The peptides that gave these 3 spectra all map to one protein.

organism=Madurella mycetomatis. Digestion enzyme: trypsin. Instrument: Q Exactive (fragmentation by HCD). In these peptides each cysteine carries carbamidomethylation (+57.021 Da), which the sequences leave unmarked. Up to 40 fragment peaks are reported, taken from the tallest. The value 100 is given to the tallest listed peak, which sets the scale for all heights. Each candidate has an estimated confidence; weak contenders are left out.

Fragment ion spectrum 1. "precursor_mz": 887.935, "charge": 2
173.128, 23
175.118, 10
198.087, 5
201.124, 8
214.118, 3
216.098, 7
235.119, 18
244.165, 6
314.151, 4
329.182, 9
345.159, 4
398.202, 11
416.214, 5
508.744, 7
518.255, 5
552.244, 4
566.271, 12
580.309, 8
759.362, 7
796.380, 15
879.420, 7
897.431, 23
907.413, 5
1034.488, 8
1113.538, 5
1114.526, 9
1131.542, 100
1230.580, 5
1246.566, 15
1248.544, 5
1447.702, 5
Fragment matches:
173.128,a2
175.118,y1
198.087,internal QS-H2O
201.124,b2
216.098,internal QS
235.119,internal PH
329.182,b3
398.202,b4-H2O
416.214,b4
508.744,y8-H2O(2+)
552.244,internal PHTSE
566.271,y9(2+)
580.309,y4
796.380,y6
879.420,prec-NH3(2+)
897.431,y7
1034.488,y8
1113.538,y9-H2O
1114.526,y9-NH3
1131.542,y9
1246.566,y10
Assignment: SLQSIDPHTSEYIER
Assignment confidence: very high, 99%

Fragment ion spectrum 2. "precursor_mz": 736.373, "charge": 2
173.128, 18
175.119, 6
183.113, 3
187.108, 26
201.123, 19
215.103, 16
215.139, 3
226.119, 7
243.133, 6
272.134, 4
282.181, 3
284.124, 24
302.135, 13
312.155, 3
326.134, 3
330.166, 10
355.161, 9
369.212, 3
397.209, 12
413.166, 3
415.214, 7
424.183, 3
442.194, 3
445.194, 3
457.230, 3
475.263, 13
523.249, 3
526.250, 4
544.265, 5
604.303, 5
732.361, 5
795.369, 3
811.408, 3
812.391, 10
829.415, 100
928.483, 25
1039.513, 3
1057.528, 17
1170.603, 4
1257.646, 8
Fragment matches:
173.128,internal SL-CO
175.119,y1
183.113,internal SL-H2O
187.108,a2
201.123,internal SL
215.103,b2
215.139,internal LE-CO
226.119,internal PQ
243.133,internal LE
272.134,y2-NH3
284.124,b3-H2O
302.135,b3
312.155,internal SLE-H2O
330.166,internal SLE
355.161,internal PQE
397.209,b4-H2O
415.214,b4
442.194,internal PQES
475.263,y4
526.250,b5-H2O
544.265,b5
604.303,y5
732.361,y6
811.408,y7-H2O
812.391,y7-NH3
829.415,y7
928.483,y8
1039.513,y9-H2O
1057.528,y9
1170.603,y10
1257.646,y11
Assignment: DVSLEVPQESVNR
Assignment confidence: very high, 99%

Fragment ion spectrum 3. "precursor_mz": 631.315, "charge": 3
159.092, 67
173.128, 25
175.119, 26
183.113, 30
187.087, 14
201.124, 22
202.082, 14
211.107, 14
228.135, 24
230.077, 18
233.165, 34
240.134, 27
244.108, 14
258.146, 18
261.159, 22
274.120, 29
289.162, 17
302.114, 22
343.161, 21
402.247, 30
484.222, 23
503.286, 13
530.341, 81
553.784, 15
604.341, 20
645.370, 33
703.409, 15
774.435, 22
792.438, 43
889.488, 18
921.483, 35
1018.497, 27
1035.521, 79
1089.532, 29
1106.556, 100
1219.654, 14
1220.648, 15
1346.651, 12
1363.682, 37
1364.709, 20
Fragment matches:
159.092,immonium W
173.128,internal SI-CO
175.119,y1
183.113,internal SI-H2O
201.124,internal SI
202.082,internal ND-CO
211.107,b2-NH3
228.135,b2
230.077,internal ND
240.134,internal GSI-H2O
244.108,internal WG
258.146,internal GSI
274.120,internal DW-CO
289.162,y2
302.114,internal DW
343.161,b3
402.247,y3
530.341,y4
553.784,y9(2+)
645.370,y5
792.438,y6
921.483,y7
1018.497,y8-NH3
1035.521,y8
1089.532,y9-NH3
1106.556,y9
1219.654,y10
1220.648,y10 13C
Assignment: INDWGSIANEFDKLNR
Assignment confidence: very high, 99%

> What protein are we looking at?
Eukaryotic translation initiation factor 3 subunit C (NIP1, A0A175VTS1).

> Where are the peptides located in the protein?
INDWGSIANEFDKLNR (109-124), SLQSIDPHTSEYIER (382-396), DVSLEVPQESVNR (420-432).

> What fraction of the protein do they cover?
44 of 865 residues; coverage 5%.